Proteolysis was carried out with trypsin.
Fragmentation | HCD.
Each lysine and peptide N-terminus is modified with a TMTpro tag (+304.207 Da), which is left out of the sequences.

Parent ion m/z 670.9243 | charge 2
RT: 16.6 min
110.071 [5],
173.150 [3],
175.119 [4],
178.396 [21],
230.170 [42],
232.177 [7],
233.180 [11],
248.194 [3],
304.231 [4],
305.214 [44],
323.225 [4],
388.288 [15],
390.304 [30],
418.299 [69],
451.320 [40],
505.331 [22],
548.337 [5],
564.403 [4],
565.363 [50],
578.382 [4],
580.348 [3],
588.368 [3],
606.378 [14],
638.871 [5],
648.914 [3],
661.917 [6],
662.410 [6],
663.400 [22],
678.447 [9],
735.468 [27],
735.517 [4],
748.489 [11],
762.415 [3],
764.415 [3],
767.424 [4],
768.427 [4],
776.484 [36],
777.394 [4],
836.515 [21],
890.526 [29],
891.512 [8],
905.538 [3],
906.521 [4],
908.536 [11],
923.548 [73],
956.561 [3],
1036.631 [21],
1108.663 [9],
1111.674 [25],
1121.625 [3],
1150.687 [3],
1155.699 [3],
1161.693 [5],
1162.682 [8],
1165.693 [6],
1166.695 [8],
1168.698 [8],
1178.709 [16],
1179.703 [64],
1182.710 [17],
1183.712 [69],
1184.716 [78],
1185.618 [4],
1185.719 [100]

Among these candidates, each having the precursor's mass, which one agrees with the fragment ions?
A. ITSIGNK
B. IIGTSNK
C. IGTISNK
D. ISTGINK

The answer is D, ISTGINK. Series b and y, matched ions: 8 for A, 6 for B, 6 for C and 12 for D.

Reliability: very high
Peak assignments:
- cleaved tag, 305.214
- a1, 390.304
- b1, 418.299
- y1, 451.320
- b2, 505.331
- y2-NH3, 548.337
- y2, 565.363
- a3, 578.382
- b3-H2O, 588.368
- b3, 606.378
- prec-H2O++, 661.917
- prec-NH3++, 662.410
- b4, 663.400
- y3, 678.447
- y4, 735.468
- a5, 748.489
- b5, 776.484
- y5, 836.515
- b6, 890.526
- y6-H2O, 905.538
- y6-NH3, 906.521
- y6, 923.548